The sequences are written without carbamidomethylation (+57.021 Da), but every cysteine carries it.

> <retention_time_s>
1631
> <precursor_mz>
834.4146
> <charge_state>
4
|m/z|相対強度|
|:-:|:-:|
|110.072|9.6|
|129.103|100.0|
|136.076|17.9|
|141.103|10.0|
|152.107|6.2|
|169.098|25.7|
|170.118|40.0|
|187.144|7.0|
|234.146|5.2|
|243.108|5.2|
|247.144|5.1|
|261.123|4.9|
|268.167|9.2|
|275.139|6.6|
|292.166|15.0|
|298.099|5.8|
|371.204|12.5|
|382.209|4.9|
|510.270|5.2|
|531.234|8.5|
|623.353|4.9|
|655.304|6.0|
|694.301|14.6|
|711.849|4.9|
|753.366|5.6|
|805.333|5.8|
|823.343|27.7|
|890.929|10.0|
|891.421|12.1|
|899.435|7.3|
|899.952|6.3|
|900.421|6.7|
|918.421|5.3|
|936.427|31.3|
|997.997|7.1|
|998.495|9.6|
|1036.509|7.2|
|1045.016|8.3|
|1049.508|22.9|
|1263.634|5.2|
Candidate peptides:
  YKPAVNQIECHPYLTQEK(+86.04)LIEYCHSK	weak, 40%
Neutral mass: 3333.629 Da
Matched peaks:
- 110.072: imm. H
- 129.103: y1-H2O
- 136.076: imm. Y
- 141.103: internal PA-CO
- 169.098: internal PA
- 234.146: y2
- 243.108: internal NQ
- 261.123: internal PY
- 268.167: internal PAV
- 275.139: b2-NH3
- 292.166: b2
- 298.099: internal CH
- 371.204: y3
- 382.209: internal PAVN
- 510.270: internal PAVNQ
- 531.234: y4
- 623.353: internal PAVNQI
- 694.301: y5
- 805.333: y6-H2O
- 823.343: y6
- 899.435: b15-NH3²⁺
- 918.421: y7-H2O
- 936.427: y7
- 997.997: y15²⁺
- 998.495: y15²⁺ 13C
- 1036.509: b17²⁺
- 1049.508: y8
- 1263.634: y9

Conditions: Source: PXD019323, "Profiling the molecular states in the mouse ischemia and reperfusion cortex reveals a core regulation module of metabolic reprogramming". The sample was taken from Mus musculus. Peptides were generated by digestion with trypsin. Mass spectrometer Q Exactive Plus, fragmentation HCD.